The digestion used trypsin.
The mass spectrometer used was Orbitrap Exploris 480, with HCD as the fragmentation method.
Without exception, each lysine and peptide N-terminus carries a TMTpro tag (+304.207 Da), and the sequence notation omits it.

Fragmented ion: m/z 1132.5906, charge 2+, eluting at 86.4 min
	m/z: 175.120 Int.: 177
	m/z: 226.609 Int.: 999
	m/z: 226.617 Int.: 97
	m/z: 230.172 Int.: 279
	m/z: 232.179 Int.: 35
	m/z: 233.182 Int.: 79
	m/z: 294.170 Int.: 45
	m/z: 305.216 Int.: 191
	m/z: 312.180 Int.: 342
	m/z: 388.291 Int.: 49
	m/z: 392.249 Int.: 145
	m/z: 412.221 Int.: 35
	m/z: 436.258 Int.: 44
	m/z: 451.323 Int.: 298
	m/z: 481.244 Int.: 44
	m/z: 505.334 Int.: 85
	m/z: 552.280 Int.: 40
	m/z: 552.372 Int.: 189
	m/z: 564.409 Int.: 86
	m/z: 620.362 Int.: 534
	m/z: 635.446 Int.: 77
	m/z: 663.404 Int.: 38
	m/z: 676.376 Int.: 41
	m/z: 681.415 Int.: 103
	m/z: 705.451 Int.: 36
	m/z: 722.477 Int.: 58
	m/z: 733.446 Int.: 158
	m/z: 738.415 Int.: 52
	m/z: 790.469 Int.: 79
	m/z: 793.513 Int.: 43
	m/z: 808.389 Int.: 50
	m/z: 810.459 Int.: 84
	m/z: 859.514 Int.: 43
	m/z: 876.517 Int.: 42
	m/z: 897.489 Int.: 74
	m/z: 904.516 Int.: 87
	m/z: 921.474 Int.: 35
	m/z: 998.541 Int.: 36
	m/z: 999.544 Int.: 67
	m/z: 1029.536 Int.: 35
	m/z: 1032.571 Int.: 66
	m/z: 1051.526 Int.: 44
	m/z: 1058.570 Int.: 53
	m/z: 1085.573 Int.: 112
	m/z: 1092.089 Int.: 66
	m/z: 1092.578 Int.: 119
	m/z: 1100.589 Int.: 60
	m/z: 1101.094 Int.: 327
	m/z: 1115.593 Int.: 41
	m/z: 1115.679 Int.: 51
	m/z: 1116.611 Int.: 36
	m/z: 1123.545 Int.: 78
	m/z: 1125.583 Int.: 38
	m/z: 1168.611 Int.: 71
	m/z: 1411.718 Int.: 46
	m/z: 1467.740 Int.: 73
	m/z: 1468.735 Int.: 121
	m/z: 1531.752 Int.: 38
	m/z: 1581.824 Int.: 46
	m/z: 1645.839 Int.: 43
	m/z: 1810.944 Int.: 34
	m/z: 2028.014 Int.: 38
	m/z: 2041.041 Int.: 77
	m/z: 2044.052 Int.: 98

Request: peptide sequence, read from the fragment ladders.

Precursor m/z 1132.5906 at 2+ works out to 2263.167 Da neutral mass.

From a start of water plus a proton (19.018), the y ions read from the C-terminal end:
y1 451.323: +432.305 = K(+304.21)
y2 552.372: +101.049 = T
y3 681.415: +129.043 = E
y4 810.459: +129.044 = E
y5 897.489: +87.030 = S
y6 998.541: +101.052 = T
y7 1085.573: +87.032 = S
Beyond the last y ion, up to the whole peptide (MH+): 1178.60 = residues not identified by this step

b ions in order from the N-terminus, measured from a proton (1.007):
b1 392.249: +391.242 = S with the terminal +304.21
b2 505.334: +113.085 = L/I
b3 620.362: +115.028 = D
b4 733.446: +113.084 = L/I
b5 790.469: +57.023 = G
b6 904.516: +114.047 = N
b7 1032.571: +128.055 = Q

The complement of y 1085.573 lies 147.04 from b 1032.571: M(+15.99)

The assignment is SLDIGNQM(+15.99)STSEETK, and calculation gives its mass as 2263.150 Da. Caveat: nothing in these steps tells L from I.

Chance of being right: 0.99
Identified fragments: 305.216: tag ion, 392.249: b1, 451.323: y1, 505.334: b2, 552.372: y2, 620.362: b3, 663.404: y3-H2O, 681.415: y3, 705.451: a4, 733.446: b4, 790.469: b5, 810.459: y4, 876.517: a6, 897.489: y5, 904.516: b6, 998.541: y6, 1032.571: b7, 1085.573: y7, 1100.589: precursor-CH4SO++, 1168.611: y8-CH4SO, 1467.740: y11-CH4SO, 1468.735: y11-CH4SO isotope